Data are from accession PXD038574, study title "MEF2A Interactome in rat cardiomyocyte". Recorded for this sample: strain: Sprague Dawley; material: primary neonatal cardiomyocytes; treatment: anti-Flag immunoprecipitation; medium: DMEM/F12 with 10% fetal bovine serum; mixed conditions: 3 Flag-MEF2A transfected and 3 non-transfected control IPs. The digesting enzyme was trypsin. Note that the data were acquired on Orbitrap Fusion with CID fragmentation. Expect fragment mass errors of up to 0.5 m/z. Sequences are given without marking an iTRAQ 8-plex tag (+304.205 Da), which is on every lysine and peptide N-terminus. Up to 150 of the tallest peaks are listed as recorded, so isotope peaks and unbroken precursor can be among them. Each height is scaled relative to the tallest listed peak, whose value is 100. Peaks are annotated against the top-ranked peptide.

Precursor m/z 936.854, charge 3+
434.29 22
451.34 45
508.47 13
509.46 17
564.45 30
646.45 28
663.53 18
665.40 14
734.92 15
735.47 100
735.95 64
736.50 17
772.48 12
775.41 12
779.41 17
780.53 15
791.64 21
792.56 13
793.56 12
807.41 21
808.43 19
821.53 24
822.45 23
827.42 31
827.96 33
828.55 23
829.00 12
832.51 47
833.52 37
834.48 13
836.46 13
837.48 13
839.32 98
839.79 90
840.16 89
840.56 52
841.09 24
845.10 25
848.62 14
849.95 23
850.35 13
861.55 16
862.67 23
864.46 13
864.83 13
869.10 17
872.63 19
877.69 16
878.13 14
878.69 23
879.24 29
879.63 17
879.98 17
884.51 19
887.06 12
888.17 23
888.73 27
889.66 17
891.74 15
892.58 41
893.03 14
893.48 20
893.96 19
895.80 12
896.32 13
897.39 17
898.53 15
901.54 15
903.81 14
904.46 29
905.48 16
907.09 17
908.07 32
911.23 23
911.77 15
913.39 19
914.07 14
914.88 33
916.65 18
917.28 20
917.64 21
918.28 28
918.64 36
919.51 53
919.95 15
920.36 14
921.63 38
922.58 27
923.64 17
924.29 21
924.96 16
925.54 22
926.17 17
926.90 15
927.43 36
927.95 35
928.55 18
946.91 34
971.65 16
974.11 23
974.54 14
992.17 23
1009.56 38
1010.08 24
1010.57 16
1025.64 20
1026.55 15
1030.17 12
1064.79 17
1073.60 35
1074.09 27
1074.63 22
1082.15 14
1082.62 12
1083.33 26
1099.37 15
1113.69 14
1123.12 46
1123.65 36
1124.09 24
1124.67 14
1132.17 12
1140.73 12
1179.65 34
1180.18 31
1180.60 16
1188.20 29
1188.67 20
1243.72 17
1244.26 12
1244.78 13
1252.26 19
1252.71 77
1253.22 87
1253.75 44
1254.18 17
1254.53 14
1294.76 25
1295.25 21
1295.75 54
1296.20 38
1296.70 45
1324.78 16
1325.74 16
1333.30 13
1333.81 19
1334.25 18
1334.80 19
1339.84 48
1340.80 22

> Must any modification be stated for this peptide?
Negative.

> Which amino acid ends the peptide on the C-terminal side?
K = lysine.

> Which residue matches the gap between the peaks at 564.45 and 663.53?
With a residue mass of 99.07, valine (V) matches the gap of 99.08.

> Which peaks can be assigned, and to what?
m/z 451.34: y(1) +K
m/z 564.45: y(2) +I
m/z 663.53: y(3) +V
m/z 791.64: y(4) +Q
m/z 862.67: y(5) +A
m/z 1025.64: y(6) +Y
m/z 1339.84: y(9) +GQE
m/z 1082.15: y(13)++
m/z 1188.20: y(15)++ +LV
m/z 434.29: b(1) +E
m/z 735.47: b(7)++
m/z 827.96: b(9)++ +GQ
m/z 892.58: b(10)++ +E
m/z 974.11: b(11)++ +Y
m/z 1009.56: b(12)++ +A
m/z 1073.60: b(13)++ +Q
m/z 1123.12: b(14)++ +V
m/z 1179.65: b(15)++ +I
m/z 1026.55: y(6) M+1
m/z 1340.80: y(9) M+1

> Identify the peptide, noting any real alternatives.
ELVFKEDGQEYAQVIK
Estimated confidence: secure, 99%

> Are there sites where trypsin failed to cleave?
1: after K5.

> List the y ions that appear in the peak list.
y1, y2, y3, y4, y5, y6, y9, y13 and y15.